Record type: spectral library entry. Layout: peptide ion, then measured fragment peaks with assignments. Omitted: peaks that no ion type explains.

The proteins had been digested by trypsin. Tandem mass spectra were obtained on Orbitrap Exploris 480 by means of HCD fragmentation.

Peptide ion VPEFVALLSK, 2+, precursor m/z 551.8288
502.294	1000 "y9 2+"
777.488	675 "y7"
906.530	570 "y8"
227.103	471 "int. PE"
199.108	291 "int. PE-CO"
1003.582	271 "y9"
234.145	258 "y2"
169.134	237 "a2"
531.350	206 "y5"
630.421	194 "y6"
129.102	190 "y1-H2O"
120.081	185 "Imm-F"
197.128	179 "b2"
102.055	160 "Imm-E"
147.113	143 "y1"
374.171	142 "int. PEF"
657.363	129 "int. PEFVAL"
347.228	109 "y3"
473.236	104 "b4"
460.315	66 "y4"
201.123	65 "int. LS"
130.086	59 "y1-NH3"
326.171	57 "b3"
493.291	51 "y9-H2O 2+"
216.135	49 "y2-H2O"
445.244	48 "a4"
Reliability: 99%